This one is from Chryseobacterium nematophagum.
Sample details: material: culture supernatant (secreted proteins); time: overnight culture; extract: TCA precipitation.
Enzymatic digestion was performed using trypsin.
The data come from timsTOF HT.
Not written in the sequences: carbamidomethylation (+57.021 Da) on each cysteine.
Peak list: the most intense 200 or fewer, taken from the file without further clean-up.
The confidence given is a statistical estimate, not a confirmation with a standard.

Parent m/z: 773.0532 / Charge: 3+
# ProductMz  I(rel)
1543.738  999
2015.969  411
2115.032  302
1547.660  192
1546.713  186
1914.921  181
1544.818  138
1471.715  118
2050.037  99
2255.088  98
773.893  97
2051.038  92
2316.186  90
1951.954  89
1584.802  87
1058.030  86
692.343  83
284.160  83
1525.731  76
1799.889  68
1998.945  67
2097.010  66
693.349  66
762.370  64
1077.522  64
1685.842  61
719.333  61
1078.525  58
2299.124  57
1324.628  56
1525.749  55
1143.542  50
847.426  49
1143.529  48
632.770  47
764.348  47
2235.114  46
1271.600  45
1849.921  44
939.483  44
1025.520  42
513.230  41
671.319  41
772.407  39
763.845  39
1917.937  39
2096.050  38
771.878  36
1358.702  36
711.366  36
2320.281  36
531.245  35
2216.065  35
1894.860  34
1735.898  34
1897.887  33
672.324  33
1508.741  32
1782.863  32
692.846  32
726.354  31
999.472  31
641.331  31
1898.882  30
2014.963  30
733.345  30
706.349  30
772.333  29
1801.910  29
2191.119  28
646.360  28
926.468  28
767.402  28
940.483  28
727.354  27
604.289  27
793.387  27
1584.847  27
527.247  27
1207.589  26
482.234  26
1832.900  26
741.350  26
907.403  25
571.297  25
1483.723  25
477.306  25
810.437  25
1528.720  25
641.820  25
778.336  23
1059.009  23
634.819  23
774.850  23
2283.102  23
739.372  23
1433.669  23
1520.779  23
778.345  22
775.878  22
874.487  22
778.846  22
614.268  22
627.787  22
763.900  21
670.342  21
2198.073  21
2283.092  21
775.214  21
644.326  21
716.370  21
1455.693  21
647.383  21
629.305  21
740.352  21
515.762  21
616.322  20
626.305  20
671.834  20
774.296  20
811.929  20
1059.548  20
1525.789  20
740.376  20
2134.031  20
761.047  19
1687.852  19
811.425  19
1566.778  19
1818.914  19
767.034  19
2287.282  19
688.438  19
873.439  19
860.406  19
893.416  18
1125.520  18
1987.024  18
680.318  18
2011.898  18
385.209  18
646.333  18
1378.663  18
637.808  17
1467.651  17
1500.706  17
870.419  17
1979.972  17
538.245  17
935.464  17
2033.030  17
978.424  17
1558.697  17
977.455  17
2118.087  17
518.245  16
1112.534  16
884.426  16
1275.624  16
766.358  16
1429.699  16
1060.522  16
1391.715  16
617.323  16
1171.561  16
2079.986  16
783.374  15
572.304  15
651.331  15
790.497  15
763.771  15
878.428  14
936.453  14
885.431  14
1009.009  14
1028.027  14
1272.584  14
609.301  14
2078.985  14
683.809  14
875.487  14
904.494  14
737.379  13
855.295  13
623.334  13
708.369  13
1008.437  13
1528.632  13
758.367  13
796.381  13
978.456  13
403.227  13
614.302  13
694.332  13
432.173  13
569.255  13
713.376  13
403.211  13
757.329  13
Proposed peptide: TTVTDNTLSLQGM(ox)EVSM(ox)TTKK, 99%
Molecular formula: C94H165N25O38S2 | Explained intensity: 28% | Bonds covered: 14 of 20 | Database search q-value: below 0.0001 | Neutral mass: 2316.138 Da
Assigned peaks: 2015.969 = y18, 2115.032 = y19, 1914.921 = y17, 1471.715 = y13, 2051.038 = y19-64, 1584.802 = y14, 1058.030 = y19^2, 284.160 = b3-18, 1799.889 = y16, 1998.945 = y18-17, 2097.010 = y19-18, 1685.842 = y15, 1143.542 = y10, 1271.600 = y11, 939.483 = y8, 711.366 = y6, 2216.065 = y20, 1735.898 = y16-64, 1897.887 = y17-17, 1782.863 = y16-17, 999.472 = y18-18^2, 1898.882 = y17-17 iso1, 733.345 = b7, 940.483 = y8 iso1, 477.306 = y4, 810.437 = y7, 627.787 = y11-17^2, 2198.073 = y20-18, 1566.778 = y14-18, 1125.520 = y10-18, 385.209 = b4-18, 1378.663 = b13, 518.245 = b5, 875.487 = y8-64, 432.173 = int TDNT